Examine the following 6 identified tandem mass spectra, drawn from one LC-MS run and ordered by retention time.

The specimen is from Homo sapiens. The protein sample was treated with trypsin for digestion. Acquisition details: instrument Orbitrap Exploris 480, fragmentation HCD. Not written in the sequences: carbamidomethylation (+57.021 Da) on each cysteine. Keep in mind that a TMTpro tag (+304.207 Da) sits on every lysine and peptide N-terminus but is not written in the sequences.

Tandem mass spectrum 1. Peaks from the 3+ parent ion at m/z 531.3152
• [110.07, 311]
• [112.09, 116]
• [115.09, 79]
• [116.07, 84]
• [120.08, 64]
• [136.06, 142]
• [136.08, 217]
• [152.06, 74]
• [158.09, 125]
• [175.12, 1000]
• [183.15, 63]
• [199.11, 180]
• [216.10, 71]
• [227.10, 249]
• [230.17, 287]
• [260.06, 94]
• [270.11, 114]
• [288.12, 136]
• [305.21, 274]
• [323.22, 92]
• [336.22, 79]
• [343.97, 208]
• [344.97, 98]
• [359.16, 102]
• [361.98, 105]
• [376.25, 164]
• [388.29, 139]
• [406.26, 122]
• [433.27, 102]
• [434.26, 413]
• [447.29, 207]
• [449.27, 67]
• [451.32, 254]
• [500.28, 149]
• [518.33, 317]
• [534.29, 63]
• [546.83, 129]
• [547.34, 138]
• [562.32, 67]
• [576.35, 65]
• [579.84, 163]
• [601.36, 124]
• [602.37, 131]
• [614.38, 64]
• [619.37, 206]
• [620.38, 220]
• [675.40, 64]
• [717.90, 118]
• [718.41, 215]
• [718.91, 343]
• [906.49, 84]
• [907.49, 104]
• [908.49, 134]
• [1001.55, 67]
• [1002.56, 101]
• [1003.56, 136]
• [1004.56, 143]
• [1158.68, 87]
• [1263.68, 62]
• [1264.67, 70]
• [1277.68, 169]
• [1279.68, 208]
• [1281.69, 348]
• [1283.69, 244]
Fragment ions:
- 175.12: y(1)
- 500.28: y(4)
- 1158.68: y(7)
- 579.84: y(7)^2+
- 434.26: b(1)
- 546.83: b(4)^2+
- 158.09: y(1)-NH3
- 406.26: a(1)
- 112.09: immonium R-NH3
- 305.21: whole tag
ID: EPEKPIDR [fairly high]

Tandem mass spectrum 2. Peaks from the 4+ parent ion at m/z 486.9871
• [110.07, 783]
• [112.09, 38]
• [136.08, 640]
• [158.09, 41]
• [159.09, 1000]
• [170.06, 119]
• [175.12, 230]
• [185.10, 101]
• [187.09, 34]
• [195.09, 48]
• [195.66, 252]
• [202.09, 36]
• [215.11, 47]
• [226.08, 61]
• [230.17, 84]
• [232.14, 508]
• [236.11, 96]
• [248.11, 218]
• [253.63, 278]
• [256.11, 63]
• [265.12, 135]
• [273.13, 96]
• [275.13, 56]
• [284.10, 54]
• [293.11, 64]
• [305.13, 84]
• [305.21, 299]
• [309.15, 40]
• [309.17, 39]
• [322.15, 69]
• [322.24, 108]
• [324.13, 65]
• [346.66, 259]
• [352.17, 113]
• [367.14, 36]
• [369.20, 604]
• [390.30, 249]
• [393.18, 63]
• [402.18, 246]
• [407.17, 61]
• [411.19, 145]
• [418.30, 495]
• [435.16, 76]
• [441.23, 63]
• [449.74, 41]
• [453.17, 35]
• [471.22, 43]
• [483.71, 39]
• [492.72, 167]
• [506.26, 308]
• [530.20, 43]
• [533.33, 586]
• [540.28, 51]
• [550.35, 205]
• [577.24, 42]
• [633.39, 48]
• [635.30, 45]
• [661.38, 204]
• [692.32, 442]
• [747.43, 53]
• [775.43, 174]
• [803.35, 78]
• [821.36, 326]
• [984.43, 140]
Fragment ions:
- 175.12: y(1)
- 232.14: y(2)
- 369.20: y(3)
- 185.10: y(3)^2+
- 506.26: y(4)
- 253.63: y(4)^2+
- 635.30: y(5)
- 692.32: y(6)
- 346.66: y(6)^2+
- 821.36: y(7)
- 411.19: y(7)^2+
- 984.43: y(8)
- 492.72: y(8)^2+
- 418.30: b(1)
- 533.33: b(2)
- 661.38: b(3)
- 775.43: b(4)
- 158.09: y(1)-NH3
- 215.11: y(2)-NH3
- 352.17: y(3)-NH3
- 309.15: y(5)-H2O^2+
- 803.35: y(7)-H2O
- 402.18: y(7)-H2O^2+
- 483.71: y(8)-H2O^2+
- 577.24: y(9)-NH3^2+
- 390.30: a(1)
- 633.39: a(3)
- 747.43: a(4)
- 195.09: internal-HG
- 265.12: internal-YE-CO
- 275.13: internal-HH
- 293.11: internal-YE
- 324.13: internal-GEH
- 453.17: internal-EGEH
- 110.07: immonium H
- 112.09: immonium R-NH3
- 136.08: immonium Y
- 159.09: immonium W
- 305.21: whole tag
ID: IDQNWYEGEHHGR [high]

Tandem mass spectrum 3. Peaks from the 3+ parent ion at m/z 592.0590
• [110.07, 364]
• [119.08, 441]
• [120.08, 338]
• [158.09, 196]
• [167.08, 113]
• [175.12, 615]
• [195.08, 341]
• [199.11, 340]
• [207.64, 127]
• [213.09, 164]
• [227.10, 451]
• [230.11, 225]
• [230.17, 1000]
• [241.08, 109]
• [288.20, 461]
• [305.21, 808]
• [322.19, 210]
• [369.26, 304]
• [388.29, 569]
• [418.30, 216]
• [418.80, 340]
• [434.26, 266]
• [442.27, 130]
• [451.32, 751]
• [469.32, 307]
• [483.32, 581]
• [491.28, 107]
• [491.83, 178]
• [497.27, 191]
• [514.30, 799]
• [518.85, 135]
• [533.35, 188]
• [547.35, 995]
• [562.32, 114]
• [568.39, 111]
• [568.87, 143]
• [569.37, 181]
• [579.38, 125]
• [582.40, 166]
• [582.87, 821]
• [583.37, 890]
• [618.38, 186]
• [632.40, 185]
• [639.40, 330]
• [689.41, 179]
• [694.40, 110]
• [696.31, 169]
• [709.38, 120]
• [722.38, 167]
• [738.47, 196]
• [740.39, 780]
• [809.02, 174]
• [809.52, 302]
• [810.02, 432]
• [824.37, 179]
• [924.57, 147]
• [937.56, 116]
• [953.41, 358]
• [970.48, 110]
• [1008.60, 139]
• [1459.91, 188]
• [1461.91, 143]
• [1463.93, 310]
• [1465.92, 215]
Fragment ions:
- 451.32: y(1)
- 639.40: y(3)
- 738.47: y(4)
- 924.57: y(6)
- 369.26: b(1)^2+
- 469.32: b(3)^2+
- 518.85: b(4)^2+
- 568.39: b(5)^2+
- 305.21: whole tag
ID: KISVVSTK [fairly high]

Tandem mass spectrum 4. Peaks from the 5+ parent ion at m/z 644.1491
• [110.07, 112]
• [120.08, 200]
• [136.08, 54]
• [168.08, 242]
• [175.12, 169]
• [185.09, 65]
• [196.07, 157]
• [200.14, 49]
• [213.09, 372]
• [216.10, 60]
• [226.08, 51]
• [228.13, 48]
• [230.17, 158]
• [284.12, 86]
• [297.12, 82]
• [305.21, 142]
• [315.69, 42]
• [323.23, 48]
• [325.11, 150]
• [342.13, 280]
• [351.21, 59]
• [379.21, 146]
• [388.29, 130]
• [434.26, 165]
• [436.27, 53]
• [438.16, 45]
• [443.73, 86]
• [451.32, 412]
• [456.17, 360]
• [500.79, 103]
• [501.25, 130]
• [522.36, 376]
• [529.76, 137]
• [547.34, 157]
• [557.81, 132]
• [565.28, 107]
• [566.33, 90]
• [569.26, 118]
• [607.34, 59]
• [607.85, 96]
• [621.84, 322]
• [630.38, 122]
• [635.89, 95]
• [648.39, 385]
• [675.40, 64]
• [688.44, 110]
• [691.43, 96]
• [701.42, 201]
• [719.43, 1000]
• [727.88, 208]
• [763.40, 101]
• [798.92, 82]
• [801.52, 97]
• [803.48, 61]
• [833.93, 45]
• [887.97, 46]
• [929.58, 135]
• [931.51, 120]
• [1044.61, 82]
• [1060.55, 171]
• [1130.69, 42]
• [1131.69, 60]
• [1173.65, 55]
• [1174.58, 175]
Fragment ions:
- 451.32: y(1)
- 522.36: y(2)
- 436.27: b(5)^2+
- 500.79: b(6)^2+
- 557.81: b(7)^2+
- 621.84: b(8)^2+
- 727.88: b(10)^2+
- 763.40: b(11)^2+
- 798.92: b(12)^2+
- 1060.55: b(17)-H2O^2+
- 216.10: internal-ASG
- 284.12: internal-PDA
- 305.21: whole tag
ID: RPDVVENQPDAASQLNVDASGNLAK [fairly high]

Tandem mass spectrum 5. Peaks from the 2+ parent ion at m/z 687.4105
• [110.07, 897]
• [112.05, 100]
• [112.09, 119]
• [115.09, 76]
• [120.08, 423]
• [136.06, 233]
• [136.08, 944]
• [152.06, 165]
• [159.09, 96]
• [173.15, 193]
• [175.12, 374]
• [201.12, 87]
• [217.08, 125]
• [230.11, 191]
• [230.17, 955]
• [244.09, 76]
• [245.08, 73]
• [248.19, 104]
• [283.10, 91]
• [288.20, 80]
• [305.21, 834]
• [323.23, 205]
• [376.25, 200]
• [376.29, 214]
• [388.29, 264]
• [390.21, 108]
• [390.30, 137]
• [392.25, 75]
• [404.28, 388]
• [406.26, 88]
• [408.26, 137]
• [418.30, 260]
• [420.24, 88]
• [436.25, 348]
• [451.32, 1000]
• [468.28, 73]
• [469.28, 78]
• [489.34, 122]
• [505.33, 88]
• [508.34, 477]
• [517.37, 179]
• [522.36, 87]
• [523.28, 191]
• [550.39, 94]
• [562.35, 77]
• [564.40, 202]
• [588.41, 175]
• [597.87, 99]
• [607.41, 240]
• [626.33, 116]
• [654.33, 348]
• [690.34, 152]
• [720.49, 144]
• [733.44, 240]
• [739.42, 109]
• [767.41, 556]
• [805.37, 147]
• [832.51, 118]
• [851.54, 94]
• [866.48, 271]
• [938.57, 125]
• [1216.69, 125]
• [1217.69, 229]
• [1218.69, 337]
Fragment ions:
- 451.32: y(1)
- 508.34: y(2)
- 607.41: y(3)
- 720.49: y(4)
- 851.54: y(5)
- 938.57: y(6)
- 436.25: b(1)
- 523.28: b(2)
- 654.33: b(3)
- 767.41: b(4)
- 866.48: b(5)
- 408.26: a(1)
- 626.33: a(3)
- 739.42: a(4)
- 305.21: whole tag
ID: MSMLVGK [high]

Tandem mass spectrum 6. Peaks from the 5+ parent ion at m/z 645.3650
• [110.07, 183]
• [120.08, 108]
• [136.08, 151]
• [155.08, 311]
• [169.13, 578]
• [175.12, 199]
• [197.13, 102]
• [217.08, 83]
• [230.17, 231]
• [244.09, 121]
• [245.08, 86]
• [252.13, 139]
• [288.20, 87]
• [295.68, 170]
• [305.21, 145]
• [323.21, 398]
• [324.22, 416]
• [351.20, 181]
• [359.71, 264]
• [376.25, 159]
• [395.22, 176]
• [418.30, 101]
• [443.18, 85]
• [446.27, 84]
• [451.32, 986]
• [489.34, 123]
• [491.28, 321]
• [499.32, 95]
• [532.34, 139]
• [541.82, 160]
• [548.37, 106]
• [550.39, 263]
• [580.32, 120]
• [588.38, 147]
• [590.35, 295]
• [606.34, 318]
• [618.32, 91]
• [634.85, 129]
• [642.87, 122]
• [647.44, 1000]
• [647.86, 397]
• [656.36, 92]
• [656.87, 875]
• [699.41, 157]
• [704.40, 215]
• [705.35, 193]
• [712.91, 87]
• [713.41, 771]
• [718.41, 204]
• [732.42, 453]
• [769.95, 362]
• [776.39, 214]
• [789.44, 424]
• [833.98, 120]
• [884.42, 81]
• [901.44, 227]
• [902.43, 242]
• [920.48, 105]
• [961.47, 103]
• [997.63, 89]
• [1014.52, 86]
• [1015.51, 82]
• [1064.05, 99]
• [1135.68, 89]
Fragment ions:
- 451.32: y(1)
- 550.39: y(2)
- 647.44: y(3)
- 324.22: y(3)^2+
- 997.63: y(7)
- 499.32: y(7)^2+
- 541.82: b(4)^2+
- 606.34: b(5)^2+
- 656.87: b(6)^2+
- 713.41: b(7)^2+
- 769.95: b(8)^2+
- 833.98: b(9)^2+
- 1064.05: b(13)^2+
- 647.86: b(6)-H2O^2+
- 704.40: b(7)-H2O^2+
- 155.08: internal-PG
- 169.13: internal-VP-CO
- 197.13: internal-VP
- 217.08: internal-ES
- 245.08: internal-DE
- 252.13: internal-PGP
- 351.20: internal-VPGP
- 305.21: whole tag
ID: KESEETIIQTDEDVPGPVPVK [high]